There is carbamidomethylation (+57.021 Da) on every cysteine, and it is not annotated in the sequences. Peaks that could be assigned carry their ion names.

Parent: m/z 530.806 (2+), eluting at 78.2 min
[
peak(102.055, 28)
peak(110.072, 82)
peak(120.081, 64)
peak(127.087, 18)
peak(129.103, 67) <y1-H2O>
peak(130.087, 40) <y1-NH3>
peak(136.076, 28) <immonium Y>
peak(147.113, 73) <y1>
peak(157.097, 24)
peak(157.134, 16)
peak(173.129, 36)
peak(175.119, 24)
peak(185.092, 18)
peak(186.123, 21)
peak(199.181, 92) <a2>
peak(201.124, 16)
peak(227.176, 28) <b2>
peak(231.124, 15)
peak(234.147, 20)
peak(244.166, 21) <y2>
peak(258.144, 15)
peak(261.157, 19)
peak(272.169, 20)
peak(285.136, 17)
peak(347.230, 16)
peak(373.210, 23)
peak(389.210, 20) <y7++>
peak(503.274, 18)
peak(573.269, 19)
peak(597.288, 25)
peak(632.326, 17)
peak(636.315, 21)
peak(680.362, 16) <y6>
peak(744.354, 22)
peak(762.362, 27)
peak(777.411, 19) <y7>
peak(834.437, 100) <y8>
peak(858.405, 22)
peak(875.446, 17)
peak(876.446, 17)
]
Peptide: LLGPTYATPK (secure, 99%)
PTMs: none | Molecular formula: C50H81N11O14 | Share of listed intensity explained: 42% | Cleavages seen: 5 of 9 | Measured neutral mass: 1059.597 Da | Termini: one end was not made by the enzyme

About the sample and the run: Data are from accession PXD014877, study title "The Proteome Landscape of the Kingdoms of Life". Experimental condition: organism: Gallus gallus; fraction: high-pH fraction 7. The proteins had been digested by trypsin. Instrument and fragmentation method: Q Exactive, HCD.